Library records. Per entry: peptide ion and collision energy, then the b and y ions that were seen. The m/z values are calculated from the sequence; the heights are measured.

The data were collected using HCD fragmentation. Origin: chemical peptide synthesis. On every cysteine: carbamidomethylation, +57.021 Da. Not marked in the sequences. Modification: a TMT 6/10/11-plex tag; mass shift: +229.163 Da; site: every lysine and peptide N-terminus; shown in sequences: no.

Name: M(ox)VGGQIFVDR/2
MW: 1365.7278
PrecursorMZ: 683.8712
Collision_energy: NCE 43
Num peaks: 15
175.12 100 y1
290.15 7 y2
377.21 7 b1
389.21 7 y3
476.27 4 b2
533.30 2 b3
536.28 7 y4
590.32 2 b4
649.37 3 y5
718.38 8 b5
777.43 2 y6
831.46 2 b6
834.45 4 y7
891.47 11 y8
990.54 11 y9

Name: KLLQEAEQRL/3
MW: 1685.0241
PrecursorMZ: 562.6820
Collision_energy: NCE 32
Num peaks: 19
132.10 4 y1
288.20 3 y2
294.22 21 b1++
350.76 39 b2++
407.30 58 b3++
416.26 69 y3
471.33 36 b4++
535.85 57 b5++
545.30 4 y4
571.37 49 b6++
587.43 4 b1
616.34 16 y5
635.89 100 b7++
699.92 13 b8++
745.38 10 y6
813.60 1 b3
873.44 16 y7
986.53 6 y8
1099.61 4 y9

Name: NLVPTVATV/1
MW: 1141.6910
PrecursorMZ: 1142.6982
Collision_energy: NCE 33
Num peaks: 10
219.13 1 y2
344.21 17 b1
457.30 66 b2
556.37 100 b3
587.34 7 y6
653.42 1 b4
754.47 8 b5
853.53 7 b6
924.57 5 b7
1025.62 2 b8

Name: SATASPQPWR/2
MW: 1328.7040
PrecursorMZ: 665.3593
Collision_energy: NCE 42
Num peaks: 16
175.12 87 y1
317.20 48 b1
361.20 4 y2
388.24 36 b2
458.25 36 y3
489.29 46 b3
560.32 66 b4
586.31 1 y4
647.36 100 b5
683.36 24 y5
744.41 4 b6
770.39 8 y6
841.43 11 y7
872.47 28 b7
942.48 10 y8
1013.52 12 y9

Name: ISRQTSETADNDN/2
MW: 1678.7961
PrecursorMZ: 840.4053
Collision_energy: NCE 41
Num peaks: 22
133.06 13 y1
248.09 13 y2
343.25 20 b1
362.13 2 y3
430.29 8 b2
451.77 7 b6++
477.16 1 y4
516.29 39 b7++
566.81 27 b8++
586.39 12 b3
602.33 16 b9++
659.84 100 b10++
714.45 2 b4
716.87 16 b11++
774.38 27 b12++
815.49 2 b5
902.53 1 b6
1031.57 8 b7
1132.62 4 b8
1203.65 3 b9
1318.68 7 b10
1432.72 1 b11